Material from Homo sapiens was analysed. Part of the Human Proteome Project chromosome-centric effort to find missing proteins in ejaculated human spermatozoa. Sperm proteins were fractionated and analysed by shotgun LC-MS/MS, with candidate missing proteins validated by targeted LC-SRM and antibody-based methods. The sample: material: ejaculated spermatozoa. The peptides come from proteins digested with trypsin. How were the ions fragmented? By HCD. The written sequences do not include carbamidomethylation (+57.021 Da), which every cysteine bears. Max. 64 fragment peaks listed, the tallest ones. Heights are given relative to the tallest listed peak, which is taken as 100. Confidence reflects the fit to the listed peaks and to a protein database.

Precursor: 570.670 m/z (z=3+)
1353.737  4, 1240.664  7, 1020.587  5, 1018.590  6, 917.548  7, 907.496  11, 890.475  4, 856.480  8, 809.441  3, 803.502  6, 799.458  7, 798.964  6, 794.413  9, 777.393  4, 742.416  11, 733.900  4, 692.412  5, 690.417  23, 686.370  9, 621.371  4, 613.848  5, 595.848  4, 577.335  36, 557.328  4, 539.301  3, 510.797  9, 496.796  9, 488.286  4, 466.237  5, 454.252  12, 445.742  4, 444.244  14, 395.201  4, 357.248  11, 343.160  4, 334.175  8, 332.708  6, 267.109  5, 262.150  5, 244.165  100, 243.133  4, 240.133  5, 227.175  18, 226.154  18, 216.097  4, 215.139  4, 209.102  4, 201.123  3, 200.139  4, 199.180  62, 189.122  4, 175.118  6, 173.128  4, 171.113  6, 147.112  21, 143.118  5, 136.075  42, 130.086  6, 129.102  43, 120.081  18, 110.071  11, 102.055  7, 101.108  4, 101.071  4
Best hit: LLKEHATNLLGYLPK
Certainty: 99%
Intensity explained: 79%
Bond coverage: 13 of 14
Observed mass: 1708.988 Da
Peaks accounted for: imm K (101.108), imm E (102.055), imm H (110.071), y1-H2O (129.102), y1-NH3 (130.086), imm Y (136.075), internal-LG-CO (143.118), y1 (147.112), internal-LG (171.113), a2 (199.180), internal-HA (209.102), internal-TN (216.097), y2-H2O (226.154), b2 (227.175), y2 (244.165), internal-EH (267.109), internal-LGY (334.175), y3 (357.248), internal-KEH (395.201), b8-NH3++ (445.742), b8++ (454.252), internal-KEHA (466.237), b9++ (510.797), y5 (577.335), b11++ (595.848), y11++ (613.848), b5 (621.371), y6 (690.417), b6 (692.412), y13-NH3++ (733.900), y13++ (742.416), y14++ (798.964), y14++ M+1 (799.458), y7 (803.502), b8-NH3 (890.475), b8 (907.496), y8 (917.548), y9 (1018.590), b9 (1020.587), b12 (1353.737)